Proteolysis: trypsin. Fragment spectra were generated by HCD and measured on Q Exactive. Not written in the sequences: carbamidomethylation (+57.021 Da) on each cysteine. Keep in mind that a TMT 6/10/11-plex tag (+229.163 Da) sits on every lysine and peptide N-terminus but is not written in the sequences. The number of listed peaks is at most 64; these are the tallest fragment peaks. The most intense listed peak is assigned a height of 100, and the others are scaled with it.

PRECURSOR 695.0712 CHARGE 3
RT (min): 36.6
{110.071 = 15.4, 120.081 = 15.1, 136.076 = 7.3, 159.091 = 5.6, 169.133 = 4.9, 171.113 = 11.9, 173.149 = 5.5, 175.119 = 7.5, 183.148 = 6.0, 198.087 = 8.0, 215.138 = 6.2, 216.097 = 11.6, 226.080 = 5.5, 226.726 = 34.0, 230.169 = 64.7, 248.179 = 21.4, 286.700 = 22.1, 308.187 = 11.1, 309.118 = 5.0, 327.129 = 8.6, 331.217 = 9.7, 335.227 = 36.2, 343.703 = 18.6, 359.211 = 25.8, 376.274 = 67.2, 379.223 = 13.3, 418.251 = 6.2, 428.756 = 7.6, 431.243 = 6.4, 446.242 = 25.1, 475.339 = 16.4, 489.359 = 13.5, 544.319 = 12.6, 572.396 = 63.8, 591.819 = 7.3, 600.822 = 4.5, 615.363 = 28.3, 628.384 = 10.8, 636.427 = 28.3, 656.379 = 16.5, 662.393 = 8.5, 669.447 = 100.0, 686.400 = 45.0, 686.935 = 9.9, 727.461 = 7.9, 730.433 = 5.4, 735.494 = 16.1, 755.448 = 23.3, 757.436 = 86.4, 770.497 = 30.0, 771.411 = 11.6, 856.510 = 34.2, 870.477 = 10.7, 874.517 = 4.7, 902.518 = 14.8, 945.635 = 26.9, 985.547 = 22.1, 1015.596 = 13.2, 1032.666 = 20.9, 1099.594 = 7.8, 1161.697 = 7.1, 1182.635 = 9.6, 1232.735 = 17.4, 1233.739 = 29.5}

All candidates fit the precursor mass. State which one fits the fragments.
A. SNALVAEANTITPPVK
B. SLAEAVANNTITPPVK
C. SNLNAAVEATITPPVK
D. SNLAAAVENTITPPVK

Which one? D, SNLAAAVENTITPPVK.

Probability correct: 0.99
Peak annotations:
171.113 int AV
198.087 int NT-H2O
215.138 int TI
216.097 int NT
230.169 cleaved tag
286.700 y3 2+
335.227 y4 2+
376.274 y1
431.243 b2
475.339 y2
572.396 y3
615.363 b4
669.447 y4
686.400 b5
757.436 b6
770.497 y5
856.510 b7
985.547 b8
1099.594 b9
1182.635 b10-H2O